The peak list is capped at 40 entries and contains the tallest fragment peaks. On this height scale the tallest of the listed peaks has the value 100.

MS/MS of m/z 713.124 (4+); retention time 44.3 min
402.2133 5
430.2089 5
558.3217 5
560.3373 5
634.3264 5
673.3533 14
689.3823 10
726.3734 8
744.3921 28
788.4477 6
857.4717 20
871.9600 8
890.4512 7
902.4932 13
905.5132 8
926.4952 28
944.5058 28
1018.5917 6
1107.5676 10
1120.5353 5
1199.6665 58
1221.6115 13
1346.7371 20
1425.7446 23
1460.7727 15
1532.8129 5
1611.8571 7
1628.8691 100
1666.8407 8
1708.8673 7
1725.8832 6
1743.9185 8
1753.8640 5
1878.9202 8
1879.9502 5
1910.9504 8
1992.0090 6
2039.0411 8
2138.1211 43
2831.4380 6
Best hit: KSQTIDALSYNPANFPTVNVEKIDGK
P(correct): 99%
Theoretical neutral mass: 2848.4607 Da | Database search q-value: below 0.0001 | Protein's organism: Chryseobacterium nematophagum | Precursor neutral mass: 2848.467 Da | Order not shown by the fragments: K1-I5, P12-A13, P16-V18, K22-K26
Fragment assignments:
430.2089,int. PANF
558.3217,b5
560.3373,y5
673.3533,b6
689.3823,y6
726.3734,y20+++
744.3921,b7
788.4477,y7
857.4717,b8
871.9600,y16++
902.4932,y8
926.4952,b9-H2O
944.5058,b9
1107.5676,b10
1199.6665,y11
1221.6115,b11
1346.7371,y12
1460.7727,y13
1611.8571,y15-NH3
1628.8691,y15
1725.8832,y16-NH3

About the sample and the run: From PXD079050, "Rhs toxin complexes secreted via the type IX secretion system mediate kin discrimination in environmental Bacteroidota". Origin (species): Chryseobacterium nematophagum. Recorded for this sample: material: culture supernatant (secreted proteins); genotype: wild type; time: overnight culture; extract: TCA precipitation. Protease: trypsin. The data come from timsTOF HT.